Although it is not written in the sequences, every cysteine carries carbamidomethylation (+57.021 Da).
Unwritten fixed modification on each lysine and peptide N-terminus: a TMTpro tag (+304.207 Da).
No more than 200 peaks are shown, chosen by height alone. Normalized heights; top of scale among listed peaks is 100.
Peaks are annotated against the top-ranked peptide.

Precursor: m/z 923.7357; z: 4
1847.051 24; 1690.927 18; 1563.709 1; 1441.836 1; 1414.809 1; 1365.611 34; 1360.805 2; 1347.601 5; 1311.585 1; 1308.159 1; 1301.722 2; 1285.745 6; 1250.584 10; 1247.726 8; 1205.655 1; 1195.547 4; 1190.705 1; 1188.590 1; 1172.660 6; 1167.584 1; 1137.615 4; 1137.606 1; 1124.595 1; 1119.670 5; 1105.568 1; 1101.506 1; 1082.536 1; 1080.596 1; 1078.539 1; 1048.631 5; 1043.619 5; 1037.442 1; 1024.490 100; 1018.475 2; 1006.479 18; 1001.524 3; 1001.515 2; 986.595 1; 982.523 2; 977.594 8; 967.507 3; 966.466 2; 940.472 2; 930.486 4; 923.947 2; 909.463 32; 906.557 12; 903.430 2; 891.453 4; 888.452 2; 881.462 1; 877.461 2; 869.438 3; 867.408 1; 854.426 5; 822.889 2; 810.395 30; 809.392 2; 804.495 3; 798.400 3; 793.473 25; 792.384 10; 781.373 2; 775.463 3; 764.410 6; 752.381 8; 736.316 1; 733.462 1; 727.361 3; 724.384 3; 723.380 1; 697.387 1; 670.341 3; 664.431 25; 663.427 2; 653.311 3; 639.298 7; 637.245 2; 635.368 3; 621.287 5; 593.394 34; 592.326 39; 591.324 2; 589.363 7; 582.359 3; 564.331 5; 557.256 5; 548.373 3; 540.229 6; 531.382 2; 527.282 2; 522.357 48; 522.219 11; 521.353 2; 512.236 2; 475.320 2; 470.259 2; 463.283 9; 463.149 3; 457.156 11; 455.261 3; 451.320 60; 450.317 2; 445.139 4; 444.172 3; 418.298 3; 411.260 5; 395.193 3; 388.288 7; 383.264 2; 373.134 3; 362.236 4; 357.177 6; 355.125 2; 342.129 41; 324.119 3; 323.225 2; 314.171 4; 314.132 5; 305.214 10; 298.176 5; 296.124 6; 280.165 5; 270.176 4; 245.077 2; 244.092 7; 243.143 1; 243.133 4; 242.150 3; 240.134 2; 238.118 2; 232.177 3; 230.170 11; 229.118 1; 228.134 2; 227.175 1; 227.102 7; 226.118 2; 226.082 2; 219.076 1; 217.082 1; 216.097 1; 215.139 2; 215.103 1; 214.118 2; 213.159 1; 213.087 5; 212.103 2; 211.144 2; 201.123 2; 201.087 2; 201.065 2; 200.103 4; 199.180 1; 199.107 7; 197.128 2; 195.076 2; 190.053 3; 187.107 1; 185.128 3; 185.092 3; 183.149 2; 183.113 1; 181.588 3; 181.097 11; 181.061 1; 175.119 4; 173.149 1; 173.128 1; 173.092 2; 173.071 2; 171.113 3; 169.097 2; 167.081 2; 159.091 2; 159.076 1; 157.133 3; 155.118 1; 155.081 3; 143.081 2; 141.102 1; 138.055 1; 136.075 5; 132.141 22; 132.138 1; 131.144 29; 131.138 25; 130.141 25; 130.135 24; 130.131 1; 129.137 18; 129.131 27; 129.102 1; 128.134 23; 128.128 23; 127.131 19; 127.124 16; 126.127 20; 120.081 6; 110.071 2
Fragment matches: 451.320 -> y1 +K | 522.357 -> y2 +A | 593.394 -> y3 +A | 664.431 -> y4 +A | 793.473 -> y5 +E | 906.557 -> y6 +I | 977.594 -> y7 +A | 1048.631 -> y8 +A | 1119.670 -> y9 +A | 1190.705 -> y10 +A | 1247.726 -> y11 +G | 1360.805 -> y12 +L | 362.236 -> b1 +G | 463.283 -> b2 +T | 592.326 -> b3 +E | 810.395 -> b4 +W[Dioxidation] | 909.463 -> b5 +V | 1024.490 -> b6 +D | 1250.584 -> b8 +PE | 1365.611 -> b9 +D | 1563.709 -> b11 +PT | 775.463 -> y5-H2O | 792.384 -> b4-H2O | 891.453 -> b5-H2O | 1006.479 -> b6-H2O | 1347.601 -> b9-H2O | 564.331 -> a3 | 881.462 -> a5 | 143.081 -> int AA | 157.133 -> int IA-CO | 171.113 -> int LG | 173.092 -> int AE-CO | 173.128 -> int TV-CO | 181.097 -> int PT-H2O | 183.113 -> int TV-H2O | 185.092 -> int DP-CO | 185.128 -> int IA | 187.107 -> int VD-CO | 199.107 -> int PT | 199.180 -> int LL-CO | 200.103 -> int GAA | 201.087 -> int AE | 201.123 -> int TV | 213.087 -> int DP | 213.159 -> int VI | 214.118 -> int AAA | 215.103 -> int VD | 215.139 -> int EL-CO | 216.097 -> int EN-CO | 217.082 -> int ED-CO | 226.082 -> int EN-H2O | 227.102 -> int PE | 227.175 -> int LL | 242.150 -> int LGA | 243.133 -> int EL | 244.092 -> int EN | 245.077 -> int ED | 280.165 -> int PTV-H2O | 298.176 -> int PTV | 314.171 -> int IAE | 324.119 -> int DPE-H2O | 342.129 -> int DPE | 355.125 -> int ENE-H2O | 357.177 -> int NEL | 373.134 -> int ENE | 411.260 -> int PTVI | 444.172 -> int AENE | 457.156 -> int DPED | 470.259 -> int NELL | 540.229 -> int PEDPT | 639.298 -> int PEDPTV | 159.091 -> Imm-W | 305.214 -> tag ion | 126.127 -> reporter | 127.124 -> reporter | 127.131 -> reporter | 128.128 -> reporter | 128.134 -> reporter | 129.131 -> reporter | 129.137 -> reporter | 130.131 -> reporter | 130.135 -> reporter | 130.141 -> reporter | 131.138 -> reporter | 131.144 -> reporter | 132.138 -> reporter | 132.141 -> reporter
Peptide candidates:
#1 GTEW[Dioxidation]VDPEDPTVIAENELLGAAAAIEAAAK (highly likely, 90%)
Chemical formula: C150[13C]14H261N35[15N]4O56 | Theoretical neutral mass: 3690.9125 Da | Share of listed intensity explained: 75% | Backbone bonds with an ion: 21 of 29 | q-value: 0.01 | Organism: Mus musculus | Measured neutral mass: 3690.914 Da | Residues the ladder does not order: P7-E8, P10-T11, V12-L18

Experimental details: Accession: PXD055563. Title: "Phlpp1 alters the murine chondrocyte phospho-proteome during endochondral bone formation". This sample is of Mus musculus origin. enzyme=trypsin. Acquisition was done on Orbitrap Fusion Lumos.